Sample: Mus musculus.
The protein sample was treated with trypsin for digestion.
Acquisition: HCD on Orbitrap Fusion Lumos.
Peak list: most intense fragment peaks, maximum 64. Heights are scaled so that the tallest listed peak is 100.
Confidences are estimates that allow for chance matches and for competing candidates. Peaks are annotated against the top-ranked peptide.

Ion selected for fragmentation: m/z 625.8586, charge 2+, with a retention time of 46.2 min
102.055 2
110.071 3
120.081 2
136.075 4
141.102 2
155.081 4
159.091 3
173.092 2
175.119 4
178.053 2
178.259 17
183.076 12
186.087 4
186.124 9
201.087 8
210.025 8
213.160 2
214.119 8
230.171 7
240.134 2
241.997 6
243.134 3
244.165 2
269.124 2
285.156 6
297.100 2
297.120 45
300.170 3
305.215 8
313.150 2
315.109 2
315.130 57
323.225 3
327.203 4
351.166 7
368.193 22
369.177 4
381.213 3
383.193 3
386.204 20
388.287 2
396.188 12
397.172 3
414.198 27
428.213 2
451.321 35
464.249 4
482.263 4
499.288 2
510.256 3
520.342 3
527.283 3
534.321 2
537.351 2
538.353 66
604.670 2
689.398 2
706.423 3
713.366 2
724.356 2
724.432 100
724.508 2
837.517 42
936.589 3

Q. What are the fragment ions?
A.
ion	m/z
y1	451.321
y2	538.353
y3	724.432
y4	837.517
y5	936.589
b2	201.087
b3	315.130
b4	414.198
b5	527.283
b6	713.366
y2-H2O	520.342
y3-H2O	706.423
b2-H2O	183.076
b3-H2O	297.120
b4-H2O	396.188
b4-NH3	397.172
b5-NH3	510.256
a1	102.055
a2	173.092
a4	386.204
a5	499.288
internal AN	186.087
internal NV-CO	186.124
internal VI	213.160
internal NV	214.119
internal ANV	285.156
internal IW	300.170
internal NVI	327.203
imm W	159.091
cleaved tag	305.215

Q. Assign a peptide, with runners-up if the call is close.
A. EANVIWSK(tmtpro) (confidence 99%)

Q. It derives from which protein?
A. Titin (Ttn, A2ASS6), residues 13301 to 13308.

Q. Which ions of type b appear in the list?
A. b2, b3, b4, b5 and b6.

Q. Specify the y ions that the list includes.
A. y1, y2, y3, y4 and y5.